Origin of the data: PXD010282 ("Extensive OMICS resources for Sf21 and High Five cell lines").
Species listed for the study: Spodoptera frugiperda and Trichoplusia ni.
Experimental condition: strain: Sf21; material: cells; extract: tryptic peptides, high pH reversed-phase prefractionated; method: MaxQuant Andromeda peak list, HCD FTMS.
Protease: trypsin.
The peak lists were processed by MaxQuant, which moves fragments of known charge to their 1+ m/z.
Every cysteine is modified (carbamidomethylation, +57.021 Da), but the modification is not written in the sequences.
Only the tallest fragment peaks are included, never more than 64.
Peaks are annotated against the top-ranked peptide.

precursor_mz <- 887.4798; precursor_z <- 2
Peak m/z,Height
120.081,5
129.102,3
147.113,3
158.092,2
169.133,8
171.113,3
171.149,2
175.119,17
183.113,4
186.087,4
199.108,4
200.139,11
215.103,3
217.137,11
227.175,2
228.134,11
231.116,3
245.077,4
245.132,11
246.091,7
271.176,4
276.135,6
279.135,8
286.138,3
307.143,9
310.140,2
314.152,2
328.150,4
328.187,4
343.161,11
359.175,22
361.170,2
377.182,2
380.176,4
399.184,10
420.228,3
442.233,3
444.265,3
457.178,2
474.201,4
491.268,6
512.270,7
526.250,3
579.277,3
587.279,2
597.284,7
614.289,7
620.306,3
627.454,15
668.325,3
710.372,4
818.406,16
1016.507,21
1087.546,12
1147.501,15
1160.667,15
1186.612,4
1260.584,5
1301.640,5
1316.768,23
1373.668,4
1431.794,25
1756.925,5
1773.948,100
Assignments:
- 1773.95: parent
- 1431.79: y12
- 1316.77: y11
- 175.12: y1
- 1160.67: y10
- 627.45: y5
- 1147.50: b10
- 200.14: a2
- 228.13: b2
- 343.16: b3
- 614.29: b5
- 1260.58: b11
- 271.18: y2-NH3
- 1373.67: b12
- 158.09: y1-NH3
Putative peptide: LNDDRPYASDILILR
ID confidence: very high, 99%
Modifications: none
Chemical formula: C78H128N22O25
Mass error: +1.7 ppm
Explained intensity: 50%
Cleavages seen: 8 of 14